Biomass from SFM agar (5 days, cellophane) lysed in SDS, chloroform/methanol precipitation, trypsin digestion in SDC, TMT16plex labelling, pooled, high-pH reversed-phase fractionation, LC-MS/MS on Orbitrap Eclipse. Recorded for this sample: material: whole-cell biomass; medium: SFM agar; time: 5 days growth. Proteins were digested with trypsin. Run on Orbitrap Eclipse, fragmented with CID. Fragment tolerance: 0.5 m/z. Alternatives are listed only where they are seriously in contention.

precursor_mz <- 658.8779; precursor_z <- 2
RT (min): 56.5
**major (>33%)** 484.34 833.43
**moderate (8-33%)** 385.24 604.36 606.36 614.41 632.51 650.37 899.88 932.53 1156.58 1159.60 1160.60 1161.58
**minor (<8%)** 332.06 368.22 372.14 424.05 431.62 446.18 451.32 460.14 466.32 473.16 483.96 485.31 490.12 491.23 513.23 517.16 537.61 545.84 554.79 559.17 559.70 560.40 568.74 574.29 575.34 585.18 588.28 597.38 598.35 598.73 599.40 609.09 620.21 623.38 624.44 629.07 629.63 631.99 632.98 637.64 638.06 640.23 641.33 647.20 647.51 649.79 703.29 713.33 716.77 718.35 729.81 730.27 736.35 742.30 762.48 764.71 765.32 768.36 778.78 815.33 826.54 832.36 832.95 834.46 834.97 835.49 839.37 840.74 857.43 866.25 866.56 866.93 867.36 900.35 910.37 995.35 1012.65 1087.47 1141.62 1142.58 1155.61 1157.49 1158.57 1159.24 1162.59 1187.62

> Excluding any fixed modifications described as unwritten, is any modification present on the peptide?
Yes. Modification(s): a TMTpro tag on the N-terminus.

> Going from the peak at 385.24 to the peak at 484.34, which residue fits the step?
Gap of 99.10 observed, consistent with residue mass 99.07 for valine (V).

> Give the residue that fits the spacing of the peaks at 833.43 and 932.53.
The separation is 99.10, consistent with valine (V) at residue mass 99.07.

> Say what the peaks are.
- 385.24: y3+
- 484.34: y4+
- 826.54: y7+
- 491.23: b2+
- 604.36: b3+
- 833.43: b5+
- 932.53: b6+
- 1142.58: b8+
- 368.22: y3-NH3+
- 485.31: y4+ isotope
- 834.46: b5+ isotope

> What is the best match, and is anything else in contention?
(tmtpro)-GEINDVPIR
Posterior probability: 0.99
Other contenders: -

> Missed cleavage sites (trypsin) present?
It has none.

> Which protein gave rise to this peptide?
Putative integral membrane ATPase (KY5_3620, A0A291QAQ9), residues 38 to 46.